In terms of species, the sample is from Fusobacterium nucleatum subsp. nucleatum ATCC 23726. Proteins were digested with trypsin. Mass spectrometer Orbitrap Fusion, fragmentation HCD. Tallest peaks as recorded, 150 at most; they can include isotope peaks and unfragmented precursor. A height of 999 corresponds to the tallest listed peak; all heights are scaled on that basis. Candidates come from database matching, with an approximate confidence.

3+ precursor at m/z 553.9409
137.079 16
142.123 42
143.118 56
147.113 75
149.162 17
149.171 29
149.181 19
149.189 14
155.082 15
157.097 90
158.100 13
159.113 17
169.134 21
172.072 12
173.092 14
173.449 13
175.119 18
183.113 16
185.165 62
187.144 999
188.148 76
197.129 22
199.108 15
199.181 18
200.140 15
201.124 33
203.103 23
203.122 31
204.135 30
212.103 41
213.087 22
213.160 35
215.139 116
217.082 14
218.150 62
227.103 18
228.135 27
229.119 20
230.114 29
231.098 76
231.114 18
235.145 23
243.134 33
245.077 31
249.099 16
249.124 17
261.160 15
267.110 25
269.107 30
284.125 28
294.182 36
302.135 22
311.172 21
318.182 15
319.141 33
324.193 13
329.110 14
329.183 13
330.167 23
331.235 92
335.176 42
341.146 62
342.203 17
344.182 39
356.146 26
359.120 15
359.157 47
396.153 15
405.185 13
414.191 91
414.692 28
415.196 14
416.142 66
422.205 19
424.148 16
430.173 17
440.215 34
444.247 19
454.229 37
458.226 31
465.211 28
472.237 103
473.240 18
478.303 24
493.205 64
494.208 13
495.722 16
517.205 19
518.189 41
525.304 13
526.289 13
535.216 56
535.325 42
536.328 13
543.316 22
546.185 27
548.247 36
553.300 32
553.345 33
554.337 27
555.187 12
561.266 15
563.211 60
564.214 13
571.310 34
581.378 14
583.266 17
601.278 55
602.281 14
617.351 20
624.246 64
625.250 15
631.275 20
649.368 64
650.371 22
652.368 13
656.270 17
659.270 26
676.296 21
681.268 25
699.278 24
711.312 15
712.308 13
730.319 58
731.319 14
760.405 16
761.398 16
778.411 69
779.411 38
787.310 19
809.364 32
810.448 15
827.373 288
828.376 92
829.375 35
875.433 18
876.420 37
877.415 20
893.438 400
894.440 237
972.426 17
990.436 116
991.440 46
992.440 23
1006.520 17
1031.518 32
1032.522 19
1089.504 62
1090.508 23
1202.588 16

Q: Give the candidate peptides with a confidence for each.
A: VGATEIVYPEEHMGK, 99%

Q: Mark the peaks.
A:
* 147.113 = y1
* 157.097 = b2
* 158.100 = b2+i
* 200.140 = a3
* 204.135 = y2
* 212.103 = int. GAT-H2O
* 228.135 = b3
* 230.114 = int. GAT
* 284.125 = int. ATE-H2O
* 302.135 = int. ATE
* 311.172 = b4-H2O
* 324.193 = int. EIV-H2O
* 329.183 = b4
* 335.176 = y3
* 342.203 = int. EIV
* 344.182 = int. TEI
* 356.146 = int. PEE
* 359.157 = int. GATE
* 396.153 = int. EEH
* 405.185 = y7-H2O^2
* 414.191 = y7^2
* 414.692 = y7^2+i
* 415.196 = y7^2+2i
* 440.215 = b5-H2O
* 458.226 = b5
* 472.237 = y4
* 473.240 = y4+i
* 493.205 = int. PEEH
* 494.208 = int. PEEH+i
* 495.722 = y8^2
* 543.316 = a6
* 571.310 = b6
* 583.266 = y5-H2O
* 601.278 = y5
* 602.281 = y5+i
* 624.246 = int. PEEHM
* 625.250 = int. PEEHM+i
* 652.368 = b7-H2O
* 681.268 = int. PEEHMG
* 730.319 = y6
* 731.319 = y6+i
* 809.364 = y7-H2O
* 827.373 = y7
* 828.376 = y7+i
* 829.375 = y7+2i
* 972.426 = y8-H2O
* 990.436 = y8
* 991.440 = y8+i
* 992.440 = y8+2i
* 1089.504 = y9
* 1090.508 = y9+i
* 1202.588 = y10
Another precursor seems to contribute: TIDENGFLAK, charge 2, m/z 554.29; its peaks: b2 215.139, y2 218.150, b3 330.167, y3 331.235, y4 478.303, y5 535.325, y6 649.368, y7 778.411, y8 893.438, y9 1006.520